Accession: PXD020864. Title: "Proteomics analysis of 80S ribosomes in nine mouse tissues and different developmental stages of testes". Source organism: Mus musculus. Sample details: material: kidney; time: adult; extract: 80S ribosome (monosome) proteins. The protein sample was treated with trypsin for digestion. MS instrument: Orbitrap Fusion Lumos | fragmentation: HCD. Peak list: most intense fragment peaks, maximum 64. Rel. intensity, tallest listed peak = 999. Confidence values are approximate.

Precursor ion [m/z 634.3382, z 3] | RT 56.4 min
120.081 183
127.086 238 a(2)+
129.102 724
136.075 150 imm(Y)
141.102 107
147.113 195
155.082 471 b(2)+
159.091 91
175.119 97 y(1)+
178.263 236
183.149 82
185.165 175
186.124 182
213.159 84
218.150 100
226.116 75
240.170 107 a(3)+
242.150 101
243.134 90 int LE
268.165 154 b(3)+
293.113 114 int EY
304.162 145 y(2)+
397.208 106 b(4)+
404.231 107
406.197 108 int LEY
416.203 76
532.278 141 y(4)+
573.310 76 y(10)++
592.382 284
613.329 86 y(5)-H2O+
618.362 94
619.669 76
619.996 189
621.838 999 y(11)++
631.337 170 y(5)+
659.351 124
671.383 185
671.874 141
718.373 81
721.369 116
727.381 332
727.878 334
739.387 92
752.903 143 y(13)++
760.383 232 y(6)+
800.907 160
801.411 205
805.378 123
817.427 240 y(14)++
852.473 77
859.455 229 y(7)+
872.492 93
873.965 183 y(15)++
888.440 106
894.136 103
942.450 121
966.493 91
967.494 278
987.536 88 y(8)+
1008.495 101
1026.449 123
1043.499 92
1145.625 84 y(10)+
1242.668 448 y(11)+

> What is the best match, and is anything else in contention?
GPLEYVPSAKVEVVEER
Assignment confidence: high

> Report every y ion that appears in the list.
y1, y2, y4, y5, y6, y7, y8, y10, y11, y13, y14 and y15.

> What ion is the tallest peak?
The m/z 621.838 peak is y(11)++, meaning the last 11 residues (PSAKVEVVEER), charge 2+.

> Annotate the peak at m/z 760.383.
m/z 760.383 represents y(6)+, namely the last 6 residues (EVVEER), charge 1+.

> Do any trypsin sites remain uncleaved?
1 in total, after K10.